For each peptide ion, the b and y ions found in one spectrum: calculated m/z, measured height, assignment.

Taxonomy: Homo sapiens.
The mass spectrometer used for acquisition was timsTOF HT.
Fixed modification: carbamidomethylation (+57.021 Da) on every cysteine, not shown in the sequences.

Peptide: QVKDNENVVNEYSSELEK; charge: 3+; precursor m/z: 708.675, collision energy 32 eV
356.23 0.361 b3; 389.24 0.368 y3; 414.70 0.258 b7(2+); 464.23 1.000 b8(2+)
513.76 0.406 b9(2+); 549.75 0.387 y9(2+); 599.29 0.619 y10(2+); 605.31 0.226 y5
635.31 0.594 b11(2+); 648.82 0.323 y11(2+); 692.35 0.284 y6; 714.34 0.471 b6
828.38 0.400 b7; 855.41 0.381 y7; 927.45 0.335 b8; 948.94 0.245 y16(2+)
984.45 0.555 y8; 989.46 0.755 b17(2+); 1026.52 0.226 b9; 1098.49 0.335 y9
1197.56 0.226 y10

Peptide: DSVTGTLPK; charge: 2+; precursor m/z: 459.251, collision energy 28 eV
244.17 0.160 y2; 357.25 0.105 y3; 403.18 0.139 b4; 515.32 0.118 y5
616.37 1.000 y6; 715.43 0.438 y7; 802.47 0.067 y8

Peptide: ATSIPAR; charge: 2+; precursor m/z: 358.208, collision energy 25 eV
246.16 0.428 y2; 343.21 0.363 y3; 456.29 0.388 y4; 543.32 1.000 y5
644.37 0.333 y6

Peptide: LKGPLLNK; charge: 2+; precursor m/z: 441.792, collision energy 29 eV
242.19 0.090 b2; 261.16 0.139 y2; 299.21 0.053 b3; 374.24 0.100 y3
396.26 0.083 b4; 487.32 0.072 y4; 509.34 0.056 b5; 584.38 0.130 y5
622.43 0.066 b6; 641.40 1.000 y6; 736.47 0.083 b7; 769.49 0.101 y7